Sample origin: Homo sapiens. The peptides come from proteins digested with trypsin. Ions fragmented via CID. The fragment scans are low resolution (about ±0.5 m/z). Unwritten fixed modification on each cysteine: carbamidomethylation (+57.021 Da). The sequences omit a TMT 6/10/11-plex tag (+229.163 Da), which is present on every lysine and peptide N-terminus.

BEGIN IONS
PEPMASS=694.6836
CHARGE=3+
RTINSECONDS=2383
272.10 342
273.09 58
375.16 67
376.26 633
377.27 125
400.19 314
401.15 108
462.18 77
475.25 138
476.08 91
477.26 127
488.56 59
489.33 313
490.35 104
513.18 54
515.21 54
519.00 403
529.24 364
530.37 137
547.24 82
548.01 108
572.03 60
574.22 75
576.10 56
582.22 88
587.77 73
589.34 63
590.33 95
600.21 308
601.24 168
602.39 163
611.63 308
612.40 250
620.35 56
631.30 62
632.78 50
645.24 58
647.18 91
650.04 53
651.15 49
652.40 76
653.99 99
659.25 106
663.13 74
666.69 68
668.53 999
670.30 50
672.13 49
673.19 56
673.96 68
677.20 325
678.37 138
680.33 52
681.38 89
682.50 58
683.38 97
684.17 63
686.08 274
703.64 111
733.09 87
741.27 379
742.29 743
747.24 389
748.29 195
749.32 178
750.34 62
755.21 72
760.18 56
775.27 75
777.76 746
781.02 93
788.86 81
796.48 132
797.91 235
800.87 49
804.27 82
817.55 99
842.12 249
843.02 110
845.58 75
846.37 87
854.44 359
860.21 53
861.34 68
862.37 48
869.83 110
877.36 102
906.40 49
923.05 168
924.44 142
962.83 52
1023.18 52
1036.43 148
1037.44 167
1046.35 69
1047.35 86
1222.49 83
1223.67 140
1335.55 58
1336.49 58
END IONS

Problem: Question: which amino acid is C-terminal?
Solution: Arginine (R).

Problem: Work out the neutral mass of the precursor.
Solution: Evaluating 3 × (m/z − 1.00728) gives 2081.029 Da.

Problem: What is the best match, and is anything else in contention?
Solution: TGDAYDAIGELFAEQPR 0.99

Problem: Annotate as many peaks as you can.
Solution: 668.53: b11^2; 777.76: b13^2; 742.29: b12^2; 519.00: b8^2; 747.24: y6; 529.24: y4; 272.10: y2; 400.19: y3; 611.63: b10^2; 600.21: y5; 842.12: b14^2; 748.29: y6+i; 1036.43: b8; 475.25: a3; 530.37: y4+i; 401.15: y3+i; 659.25: b11-H2O^2; 582.22: y5-H2O; 1222.49: b10; 547.24: b9^2; 574.22: b4; 1335.55: b11; 1336.49: b11+i; 673.19: y12^2

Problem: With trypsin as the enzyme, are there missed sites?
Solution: Count: 0.